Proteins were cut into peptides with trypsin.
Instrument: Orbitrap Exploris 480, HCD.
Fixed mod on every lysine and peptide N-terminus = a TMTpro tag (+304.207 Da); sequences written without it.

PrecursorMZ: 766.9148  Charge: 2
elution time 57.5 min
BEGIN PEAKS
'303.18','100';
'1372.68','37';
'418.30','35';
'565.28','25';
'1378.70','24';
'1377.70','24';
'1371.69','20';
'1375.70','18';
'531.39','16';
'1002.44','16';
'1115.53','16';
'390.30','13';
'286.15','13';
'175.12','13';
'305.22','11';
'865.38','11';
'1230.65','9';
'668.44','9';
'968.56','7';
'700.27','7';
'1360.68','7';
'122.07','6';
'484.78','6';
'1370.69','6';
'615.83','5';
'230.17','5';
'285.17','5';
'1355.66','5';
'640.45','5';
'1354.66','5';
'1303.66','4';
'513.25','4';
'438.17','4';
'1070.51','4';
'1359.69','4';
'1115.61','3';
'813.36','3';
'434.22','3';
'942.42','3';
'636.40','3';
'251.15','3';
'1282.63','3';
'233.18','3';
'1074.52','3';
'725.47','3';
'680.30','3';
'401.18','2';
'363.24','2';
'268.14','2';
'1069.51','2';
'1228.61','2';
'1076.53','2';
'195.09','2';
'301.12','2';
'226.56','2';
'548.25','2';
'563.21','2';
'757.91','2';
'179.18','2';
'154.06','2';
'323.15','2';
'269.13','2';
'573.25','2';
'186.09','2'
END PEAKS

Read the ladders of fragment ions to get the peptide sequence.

The precursor is at m/z 766.9148, its charge is 2+, and its neutral mass is 1531.815 Da.

y ladder (C-terminus first), start = water + proton (19.018):
y1 175.12: +156.10 = R
y2 303.18: +128.06 = Q
y4 565.28: +262.10 = a gap (could be D + F, or M + M, in either order)
y5 680.30: +115.02 = D
y7 865.38: +185.08 = a gap (could be A + N, or G + Q, in either order)
y8 1002.44: +137.06 = H
y9 1115.53: +113.09 = L/I
Delta mass, final y ion to intact peptide (MH+): 417.29 = L/I with the terminal +304.21

The b ladder begins at 1.007 (a proton) and is read from the N-terminus:
b1 418.30: +417.29 = L/I with the terminal +304.21
b2 531.39: +113.09 = L/I
b3 668.44: +137.05 = H
b4 725.47: +57.03 = G
b6 968.56: +243.09 = a gap (could be D + Q, or E + N, or G + W, in either order)
b7 1115.61: +147.05 = F
b8 1230.65: +115.04 = D
How far from the last b ion to MH+ minus water? 284.16 = a gap (could be Q + R, in either order)

Given the precursor mass, the b ion at 725.47 and the y ion at 680.30 break bonds that are 128.06 apart: Q

The spectrum is assigned to IIHGQDFDQR, calculated mass 1531.807 Da. Telling L from I takes more than these masses.

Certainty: very high, 99%
Fragment ions:
* 303.18 = y2
* 418.30 = b1
* 565.28 = y4
* 531.39 = b2
* 1002.44 = y8
* 1115.53 = y9
* 390.30 = a1
* 286.15 = y2-NH3
* 175.12 = y1
* 305.22 = cleaved tag
* 865.38 = y7
* 1230.65 = b8
* 668.44 = b3
* 968.56 = b6
* 484.78 = b6++
* 615.83 = b8++
* 285.17 = y2-H2O
* 640.45 = a3
* 438.17 = internal HGQD
* 1115.61 = b7
* 251.15 = internal IH
* 725.47 = b4
* 680.30 = y5
* 401.18 = y3-NH3
* 195.09 = internal HG
* 301.12 = internal GQD
* 548.25 = y4-NH3
* 757.91 = precursor-H2O++
* 323.15 = internal HGQ
* 186.09 = internal GQ